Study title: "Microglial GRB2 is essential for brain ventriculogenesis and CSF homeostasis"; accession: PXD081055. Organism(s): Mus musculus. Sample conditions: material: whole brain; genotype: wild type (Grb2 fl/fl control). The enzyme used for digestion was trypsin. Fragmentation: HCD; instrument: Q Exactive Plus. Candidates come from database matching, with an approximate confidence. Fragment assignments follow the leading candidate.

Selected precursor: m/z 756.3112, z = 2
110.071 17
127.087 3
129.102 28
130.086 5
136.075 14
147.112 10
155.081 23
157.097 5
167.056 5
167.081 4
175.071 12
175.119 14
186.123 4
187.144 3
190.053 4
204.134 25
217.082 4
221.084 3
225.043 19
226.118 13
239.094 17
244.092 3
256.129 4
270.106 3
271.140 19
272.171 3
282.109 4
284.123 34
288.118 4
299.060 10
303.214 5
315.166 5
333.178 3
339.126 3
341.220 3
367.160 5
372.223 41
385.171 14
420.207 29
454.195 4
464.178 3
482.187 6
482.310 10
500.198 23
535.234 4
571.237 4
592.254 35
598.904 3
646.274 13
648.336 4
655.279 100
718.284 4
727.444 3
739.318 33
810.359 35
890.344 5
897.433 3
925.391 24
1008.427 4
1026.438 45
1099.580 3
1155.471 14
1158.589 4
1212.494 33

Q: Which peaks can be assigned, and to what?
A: internal PG-CO 127.09, y1-H2O 129.10, y1-NH3 130.09, y1 147.11, internal PG 155.08, a2 175.07, y2-H2O 186.12, y2 204.13, internal TD 217.08, internal GET-H2O 270.11, b3-H2O 282.11, internal PGE 284.12, internal GET 288.12, y3-H2O 315.17, y3 333.18, b4-H2O 339.13, internal PGET 385.17, y4 420.21, y9-H2O(2+) 454.20, internal PGETD 500.20, y5 535.23, internal PGETDA 571.24, y6 592.25, y13-H2O(2+) 646.27, y13(2+) 655.28, y7 739.32, y8 810.36, y9 925.39, y10-H2O 1008.43, y10 1026.44, y11 1155.47, y12 1212.49

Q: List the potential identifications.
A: DSPGETDAFGN(+0.98)SEGK, 0.99

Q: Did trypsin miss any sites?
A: The peptide contains none.

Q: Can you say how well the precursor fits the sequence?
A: The calculated m/z equals 756.3103; accordingly, the error equals +1.2 ppm.

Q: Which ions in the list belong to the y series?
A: y1, y2, y3, y4, y5, y6, y7, y8, y9, y10, y11, y12 and y13.

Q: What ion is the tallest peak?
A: You are looking at y13(2+) at m/z 655.279, which corresponds to the last 13 residues (PGETDAFGNSEGK), charge 2+.